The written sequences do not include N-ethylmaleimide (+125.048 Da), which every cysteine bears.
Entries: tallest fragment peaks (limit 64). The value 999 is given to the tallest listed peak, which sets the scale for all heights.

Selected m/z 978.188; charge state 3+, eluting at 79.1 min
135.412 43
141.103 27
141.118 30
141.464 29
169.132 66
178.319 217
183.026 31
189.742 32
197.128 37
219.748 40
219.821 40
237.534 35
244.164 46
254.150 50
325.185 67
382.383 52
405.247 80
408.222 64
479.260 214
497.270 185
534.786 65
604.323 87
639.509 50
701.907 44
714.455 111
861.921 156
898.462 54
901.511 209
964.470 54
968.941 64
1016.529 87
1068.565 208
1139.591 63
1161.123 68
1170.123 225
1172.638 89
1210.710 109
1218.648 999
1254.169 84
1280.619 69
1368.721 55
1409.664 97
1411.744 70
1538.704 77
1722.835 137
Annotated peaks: y2 at 244.164 | y10 at 1068.565 | y10^2 at 534.786 | y11 at 1139.591 | y16 at 1722.835 | y16^2 at 861.921 | y19^2 at 1016.529 | y22^2 at 1170.123 | y23^2 at 1218.648 | y24^2 at 1254.169 | y27^2 at 1368.721 | b2 at 197.128 | b3 at 254.150 | b4 at 325.185 | b6 at 497.270 | b10 at 901.511 | b13 at 1210.710 | y22-H2O^2 at 1161.123 | b5-H2O at 408.222 | b6-H2O at 479.260 | a2 at 169.132 | PPPI internal at 405.247
Best candidate: PVGATAPPPIPVIPADWNAPDVSPSNKPK, probability 90%
Theoretical neutral mass: 2931.5494 Da; Cleavages seen: 11 of 28; Measured neutral mass: 2931.542 Da; Stretches of unproven order: P1-V2, P8-I10, P11-I13, P14-N18, P20-K27, P28-K29

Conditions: The study covers Yarrowia lipolytica and Rhodotorula toruloides. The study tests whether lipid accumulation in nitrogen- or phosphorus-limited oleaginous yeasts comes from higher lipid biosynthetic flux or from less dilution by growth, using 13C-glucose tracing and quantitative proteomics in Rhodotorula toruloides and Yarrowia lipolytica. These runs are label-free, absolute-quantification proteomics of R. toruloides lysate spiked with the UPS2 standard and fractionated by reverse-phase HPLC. The sample: strain: IFO0880; material: cells; method: label-free data-dependent acquisition, Orbitrap Fusion Lumos. Proteins were cut into peptides with trypsin. Fragmentation by HCD.